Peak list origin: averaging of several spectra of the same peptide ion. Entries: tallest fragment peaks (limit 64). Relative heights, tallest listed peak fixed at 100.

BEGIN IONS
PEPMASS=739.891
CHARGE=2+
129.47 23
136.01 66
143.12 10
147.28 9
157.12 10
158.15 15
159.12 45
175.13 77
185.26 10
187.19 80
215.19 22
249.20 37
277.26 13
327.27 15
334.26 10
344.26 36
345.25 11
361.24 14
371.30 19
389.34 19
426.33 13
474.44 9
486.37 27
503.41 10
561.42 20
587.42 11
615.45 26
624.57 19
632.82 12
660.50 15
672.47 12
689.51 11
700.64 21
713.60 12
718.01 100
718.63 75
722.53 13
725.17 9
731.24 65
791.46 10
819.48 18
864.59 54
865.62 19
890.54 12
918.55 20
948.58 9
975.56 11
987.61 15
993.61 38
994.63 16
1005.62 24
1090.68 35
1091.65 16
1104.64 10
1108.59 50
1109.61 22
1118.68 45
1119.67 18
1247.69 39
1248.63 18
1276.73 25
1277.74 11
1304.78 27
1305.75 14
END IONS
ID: TIRDEGFVSLWR (almost certain)
PTMs: none
Calculated mass: 1477.7678 Da
Peak annotations: [(175.13, "y1"), (361.24, "y2"), (474.44, "y3"), (561.42, "y4"), (660.50, "y5"), (864.59, "y7"), (993.61, "y8"), (1108.59, "y9"), (632.82, "y10++"), (689.51, "y11++"), (215.19, "b2"), (371.30, "b3"), (486.37, "b4"), (615.45, "b5"), (672.47, "b6"), (819.48, "b7"), (918.55, "b8"), (1005.62, "b9"), (503.41, "b9++"), (1118.68, "b10"), (1304.78, "b11"), (157.12, "y1-H2O"), (158.15, "y1-NH3"), (344.26, "y2-NH3"), (975.56, "y8-H2O"), (1247.69, "y10-NH3"), (987.61, "b9-H2O"), (187.19, "a2"), (587.42, "a5"), (791.46, "a7"), (890.54, "a8"), (1276.73, "a11"), (731.24, "precursor-H2O++"), (159.12, "W immonium"), (865.62, "y7 isotope"), (994.63, "y8 isotope"), (1109.61, "y9 isotope"), (1119.67, "b10 isotope"), (1248.63, "y10-NH3 isotope"), (1305.75, "b11 isotope")]

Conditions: Material from Zea mays was analysed. Fragmentation technique: HCD. The fragment scans are low resolution (about ±0.5 m/z).